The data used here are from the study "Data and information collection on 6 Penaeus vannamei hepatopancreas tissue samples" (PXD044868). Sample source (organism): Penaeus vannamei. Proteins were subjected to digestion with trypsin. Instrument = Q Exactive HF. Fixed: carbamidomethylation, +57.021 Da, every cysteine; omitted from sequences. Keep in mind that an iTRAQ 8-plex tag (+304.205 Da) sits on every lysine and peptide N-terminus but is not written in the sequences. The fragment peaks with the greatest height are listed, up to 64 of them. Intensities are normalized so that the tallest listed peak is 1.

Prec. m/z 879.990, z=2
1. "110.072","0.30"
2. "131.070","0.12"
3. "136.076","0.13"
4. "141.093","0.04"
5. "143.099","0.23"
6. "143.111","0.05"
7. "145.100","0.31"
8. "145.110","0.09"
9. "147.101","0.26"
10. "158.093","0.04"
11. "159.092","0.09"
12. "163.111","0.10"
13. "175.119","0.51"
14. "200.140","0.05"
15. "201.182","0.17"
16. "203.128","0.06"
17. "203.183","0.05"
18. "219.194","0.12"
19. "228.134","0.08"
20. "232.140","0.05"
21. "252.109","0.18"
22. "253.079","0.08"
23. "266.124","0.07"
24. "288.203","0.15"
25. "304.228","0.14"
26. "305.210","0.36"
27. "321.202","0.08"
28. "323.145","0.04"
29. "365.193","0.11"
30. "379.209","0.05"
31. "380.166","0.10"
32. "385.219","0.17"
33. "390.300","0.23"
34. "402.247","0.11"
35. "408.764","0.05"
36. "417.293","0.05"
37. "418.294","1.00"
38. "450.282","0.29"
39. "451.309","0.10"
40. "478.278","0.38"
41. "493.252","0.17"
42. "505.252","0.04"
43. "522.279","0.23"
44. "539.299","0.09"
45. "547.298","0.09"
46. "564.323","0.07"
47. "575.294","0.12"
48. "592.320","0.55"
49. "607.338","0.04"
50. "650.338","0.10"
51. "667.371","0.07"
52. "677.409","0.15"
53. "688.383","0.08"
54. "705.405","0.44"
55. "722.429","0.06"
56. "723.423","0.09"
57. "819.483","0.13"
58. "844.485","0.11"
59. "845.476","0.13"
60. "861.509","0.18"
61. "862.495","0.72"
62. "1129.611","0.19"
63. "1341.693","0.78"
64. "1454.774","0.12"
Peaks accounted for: b1 = 418.29; y12 = 1341.69; y1 = 175.12; intact tag = 305.21; a1 = 390.30; y10 = 1129.61; immonium W = 159.09; y2 = 232.14; y1-NH3 = 158.09
Suggested sequence: IPDLNSNLAWVGR [fairly confident]
Chemical formula: C72[13C]7H127N22[15N]O22; Explained intensity: 29%; Source protein: Uncharacterized protein (C7M84_009146, A0A3R7M492); Position in protein: 139-151; Precursor neutral mass: 1757.965 Da; Residues whose order the peaks leave open: P2-D3, L4-V11